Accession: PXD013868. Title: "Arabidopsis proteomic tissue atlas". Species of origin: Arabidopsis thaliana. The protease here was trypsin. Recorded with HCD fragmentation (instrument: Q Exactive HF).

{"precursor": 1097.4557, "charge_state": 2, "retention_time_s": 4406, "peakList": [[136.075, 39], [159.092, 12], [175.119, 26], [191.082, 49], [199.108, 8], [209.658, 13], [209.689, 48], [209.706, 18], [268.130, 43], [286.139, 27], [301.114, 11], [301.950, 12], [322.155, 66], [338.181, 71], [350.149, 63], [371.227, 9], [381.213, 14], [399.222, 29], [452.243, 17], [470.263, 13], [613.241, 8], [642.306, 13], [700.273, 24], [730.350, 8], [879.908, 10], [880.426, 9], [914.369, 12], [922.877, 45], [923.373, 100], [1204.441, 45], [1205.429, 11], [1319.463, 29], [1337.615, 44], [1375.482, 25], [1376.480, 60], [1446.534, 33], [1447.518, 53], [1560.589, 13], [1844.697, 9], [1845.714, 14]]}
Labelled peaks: 175.12 y1, 338.18 y2, 613.24 y4, 700.27 y5, 1204.44 y10, 1375.48 y12, 1446.53 y13, 922.88 y17^2, 350.15 b2, 914.37 y17-NH3^2, 730.35 b6-H2O, 322.16 a2, 199.11 internal-PT, 268.13 internal-PTS-H2O, 286.14 internal-PTS, 399.22 internal-PTSI, 470.26 internal-PTSIA, 136.08 Imm-Y, 159.09 Imm-W
Suggested sequence: YWPTSIAGNGGC[Carbamidomethyl]TESC[Carbamidomethyl]DYR - highly likely, 90%
Modified residues: carbamidomethylation on C12 and carbamidomethylation on C16 | Theoretical neutral mass: 2192.8892 Da | Cleavages seen: 8 of 18 | Precursor neutral mass: 2192.897 Da